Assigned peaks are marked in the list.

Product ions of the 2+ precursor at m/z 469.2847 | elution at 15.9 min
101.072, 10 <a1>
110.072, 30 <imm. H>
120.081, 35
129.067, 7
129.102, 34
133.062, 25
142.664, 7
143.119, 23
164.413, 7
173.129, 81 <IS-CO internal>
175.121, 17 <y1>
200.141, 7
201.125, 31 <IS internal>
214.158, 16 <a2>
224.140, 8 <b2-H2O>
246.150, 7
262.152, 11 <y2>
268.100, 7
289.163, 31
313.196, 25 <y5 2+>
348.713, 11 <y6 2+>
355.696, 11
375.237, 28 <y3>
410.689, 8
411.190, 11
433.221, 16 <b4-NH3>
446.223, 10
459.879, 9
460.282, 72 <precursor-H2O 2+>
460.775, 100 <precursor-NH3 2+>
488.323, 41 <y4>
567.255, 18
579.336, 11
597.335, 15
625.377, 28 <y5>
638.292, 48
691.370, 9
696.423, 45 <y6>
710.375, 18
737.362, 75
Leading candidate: QLAHLISR
Confidence: 99%
Chemical formula: C41H72N14O11 | Monoisotopic mass: 936.5505 Da | Share of listed intensity explained: 57% | Bond coverage: 6 of 7 | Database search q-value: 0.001 | Stretches of unproven order: Q1-L2

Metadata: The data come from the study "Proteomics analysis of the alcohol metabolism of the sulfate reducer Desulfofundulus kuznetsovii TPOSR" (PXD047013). Sample source (organism): Desulfofundulus sp. TPOSR. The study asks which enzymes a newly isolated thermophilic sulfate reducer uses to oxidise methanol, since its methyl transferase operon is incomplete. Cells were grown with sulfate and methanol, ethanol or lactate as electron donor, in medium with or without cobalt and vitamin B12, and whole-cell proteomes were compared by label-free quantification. Proteolysis was carried out with trypsin. MS instrument: Orbitrap Exploris 480 | fragmentation: HCD.